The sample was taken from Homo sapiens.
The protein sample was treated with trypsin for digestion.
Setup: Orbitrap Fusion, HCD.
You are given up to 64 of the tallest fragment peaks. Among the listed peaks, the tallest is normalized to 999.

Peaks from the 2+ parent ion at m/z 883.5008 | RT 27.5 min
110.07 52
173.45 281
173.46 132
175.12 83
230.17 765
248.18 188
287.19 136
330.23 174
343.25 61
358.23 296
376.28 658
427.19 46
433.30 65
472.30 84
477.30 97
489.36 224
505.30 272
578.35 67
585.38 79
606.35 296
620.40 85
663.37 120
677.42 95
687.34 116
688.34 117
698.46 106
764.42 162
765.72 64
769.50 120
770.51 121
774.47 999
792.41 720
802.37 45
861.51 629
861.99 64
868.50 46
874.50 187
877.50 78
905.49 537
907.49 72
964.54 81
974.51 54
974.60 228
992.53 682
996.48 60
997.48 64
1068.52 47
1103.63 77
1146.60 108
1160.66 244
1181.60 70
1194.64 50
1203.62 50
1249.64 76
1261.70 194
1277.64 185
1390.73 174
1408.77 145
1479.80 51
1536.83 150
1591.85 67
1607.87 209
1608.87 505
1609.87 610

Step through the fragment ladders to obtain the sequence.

Precursor m/z 883.5008 at 2+ works out to 1764.987 Da neutral mass.

y ladder as read from the C-terminus, with water plus a proton (19.018) as the base:
y1 376.28: +357.26 = K(+229.16)
y2 489.36: +113.08 = L/I
y3 620.40: +131.04 = M
y4 677.42: +57.02 = G
y5 774.47: +97.05 = P
y6 861.51: +87.04 = S
y8 1103.63: +242.12 = possibly E + L/I, or N + Q
y9 1160.66: +57.03 = G
y10 1261.70: +101.04 = T
y11 1408.77: +147.07 = F
y12 1479.80: +71.03 = A
From the final y ion to the whole peptide (MH+): 286.19 = G with the terminal +229.16

b series, reading in from the N-terminus, initial value a proton (1.007):
b1 287.19: +286.18 = G with the terminal +229.16
b2 358.23: +71.04 = A
b3 505.30: +147.07 = F
b4 606.35: +101.05 = T
b5 663.37: +57.02 = G
b6 792.41: +129.04 = E
b7 905.49: +113.08 = L/I
b8 992.53: +87.04 = S
b10 1146.60: +154.07 = possibly G + P
b11 1277.64: +131.04 = M
b12 1390.73: +113.09 = L/I
From: last b ion; to: whole peptide (MH+ - H2O); difference: 357.25 = K(+229.16)

The matched peptide is [TMT6plex]-GAFTGEISPGMIK[TMT6plex], calculated mass 1764.985 Da. The mass differences alone cannot distinguish L from I.

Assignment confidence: confident, 99%
Peak annotations: 376.28 y1; 489.36 y2; 620.40 y3; 677.42 y4; 774.47 y5; 861.51 y6; 1103.63 y8; 1160.66 y9; 1261.70 y10; 1408.77 y11; 1479.80 y12; 287.19 b1; 358.23 b2; 505.30 b3; 606.35 b4; 663.37 b5; 792.41 b6; 905.49 b7; 992.53 b8; 1146.60 b10; 1277.64 b11; 1390.73 b12; 974.51 b8-H2O; 330.23 a2; 477.30 a3; 578.35 a4; 764.42 a6; 877.50 a7; 964.54 a8; 1249.64 a11; 874.50 p-H2O++; 230.17 intact tag